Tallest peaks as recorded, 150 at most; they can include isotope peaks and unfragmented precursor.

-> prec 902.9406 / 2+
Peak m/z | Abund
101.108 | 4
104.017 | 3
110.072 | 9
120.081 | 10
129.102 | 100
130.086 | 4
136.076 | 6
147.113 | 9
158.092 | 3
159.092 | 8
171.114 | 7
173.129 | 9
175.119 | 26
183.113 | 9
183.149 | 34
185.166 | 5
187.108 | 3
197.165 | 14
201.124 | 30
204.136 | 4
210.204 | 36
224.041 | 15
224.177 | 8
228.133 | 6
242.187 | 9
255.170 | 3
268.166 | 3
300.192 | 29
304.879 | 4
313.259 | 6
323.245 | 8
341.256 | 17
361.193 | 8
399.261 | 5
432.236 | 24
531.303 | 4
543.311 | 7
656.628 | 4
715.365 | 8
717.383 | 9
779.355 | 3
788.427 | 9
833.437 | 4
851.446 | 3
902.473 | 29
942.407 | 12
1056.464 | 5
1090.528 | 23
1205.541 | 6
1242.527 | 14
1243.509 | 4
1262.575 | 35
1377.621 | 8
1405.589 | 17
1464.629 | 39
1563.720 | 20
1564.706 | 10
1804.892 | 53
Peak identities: 175.119 y1 +R, 361.193 y2 +W, 432.236 y3 +A, 531.303 y4 +V, 717.383 y5 +W, 788.427 y6 +A, 1090.528 y9 +GMN, 1205.541 y10 +N[+0.9840], 1262.575 y11 +G, 1377.621 y12 +D, 1464.629 y13 +S, 1563.720 y14 +V, 242.187 b2 +KI, 341.256 b3 +V, 543.311 b5 +SD, 715.365 b7 +GN[+0.9840], 158.092 y1-NH3, 224.177 b2-H2O, 323.245 b3-H2O, 101.108 a1, 313.259 a3, 1804.892 precursor, 300.192 int IVS, 159.092 W immonium
ID: KIVSDGN[+0.9840]GMNAWVAWR
Match probability: 99%
Mods: deamidation on N7 | Chemical formula: C80H121N23O23S | Monoisotopic mass: 1803.8726 Da | Error: -3.3 ppm | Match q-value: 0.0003 | Precursor neutral mass: 1803.867 Da | Residues whose order the peaks leave open: K1-I2, G8-N10

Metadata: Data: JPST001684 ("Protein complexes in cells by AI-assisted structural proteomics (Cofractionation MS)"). The sample material stems from Bacillus subtilis subsp. subtilis str. 168. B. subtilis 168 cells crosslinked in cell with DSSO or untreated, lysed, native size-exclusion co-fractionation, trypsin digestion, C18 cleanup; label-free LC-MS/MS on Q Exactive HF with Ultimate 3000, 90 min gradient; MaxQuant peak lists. Conditions of this sample: strain: 168. Protein cleavage by trypsin.